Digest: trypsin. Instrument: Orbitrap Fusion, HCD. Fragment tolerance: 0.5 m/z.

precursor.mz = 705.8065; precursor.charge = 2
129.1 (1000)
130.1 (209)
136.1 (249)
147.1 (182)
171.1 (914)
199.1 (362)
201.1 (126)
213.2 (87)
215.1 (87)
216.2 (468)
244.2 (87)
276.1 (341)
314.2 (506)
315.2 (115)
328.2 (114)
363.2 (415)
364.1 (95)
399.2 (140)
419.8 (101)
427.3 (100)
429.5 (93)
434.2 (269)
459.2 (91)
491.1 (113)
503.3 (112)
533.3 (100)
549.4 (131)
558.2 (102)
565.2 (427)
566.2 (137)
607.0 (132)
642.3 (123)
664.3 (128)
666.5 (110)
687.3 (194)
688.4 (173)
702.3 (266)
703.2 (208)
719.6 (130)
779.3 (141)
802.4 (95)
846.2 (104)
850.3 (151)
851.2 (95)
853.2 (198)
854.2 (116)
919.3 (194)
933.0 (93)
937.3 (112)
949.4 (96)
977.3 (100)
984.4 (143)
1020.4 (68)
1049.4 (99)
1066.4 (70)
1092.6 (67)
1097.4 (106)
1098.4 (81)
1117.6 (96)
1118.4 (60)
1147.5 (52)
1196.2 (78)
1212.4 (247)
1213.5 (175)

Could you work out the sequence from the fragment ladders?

For the precursor at m/z 705.8065 in charge state 2+, the neutral mass is 1409.598 Da.

y-ion series, C-terminus onward, starting at 19.018 (water plus a proton):
y2 276.1: +257.1 = a gap (could be A + W, or E + K/Q, or R + T, in either order)
y3 363.2: +87.1 = S
y4 434.2: +71.0 = A
y5 565.2: +131.0 = M
y6 702.3: +137.1 = H
y? 853.2: +150.9 = residues left unassigned
y? 984.4: +131.2 = M
y? 1097.4: +113.0 = L/I
y? 1212.4: +115.0 = D
The last y ion falls 198.2 short of MH+, which corresponds to a gap (could be P + T, or V + V, in either order)

b series | from N-terminus | start H+ (1.007):
b2 199.1: +198.1 = a gap (could be P + T, or V + V, in either order)
b3 314.2: +115.1 = D
b4 427.3: +113.1 = L/I
b5 558.2: +130.9 = M
b? 846.2: +288.0 = residues left unassigned
b? 977.3: +131.1 = M

Reading, N- to C-terminus: <198.1>DLM<150.9>HMAS<257.1> (unresolved stretches are given as masses). Each L may be isoleucine.

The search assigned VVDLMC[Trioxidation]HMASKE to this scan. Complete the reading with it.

- VV: calculated 198.137, observed 198.1
- C[Trioxidation]: calculated 150.994, observed 150.9
- KE: calculated 257.138, observed 257.1
Total: 1409.599 Da calculated, 1409.598 Da from the precursor.

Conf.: 90%
Peak identities: {"171.1": "a2", "314.2": "b3", "565.2": "y5", "363.2": "y3", "199.1": "b2", "276.1": "y2", "434.2": "y4", "702.3": "y6", "1212.4": "y10", "853.2": "y7", "1213.5": "y10 isotope", "984.4": "y8", "399.2": "a4", "566.2": "y5 isotope", "549.4": "y9²⁺", "854.2": "y7 isotope", "1097.4": "y9", "846.2": "b7", "558.2": "b5", "977.3": "b8", "427.3": "b4", "364.1": "y3 isotope", "1098.4": "y9 isotope", "1020.4": "a9"}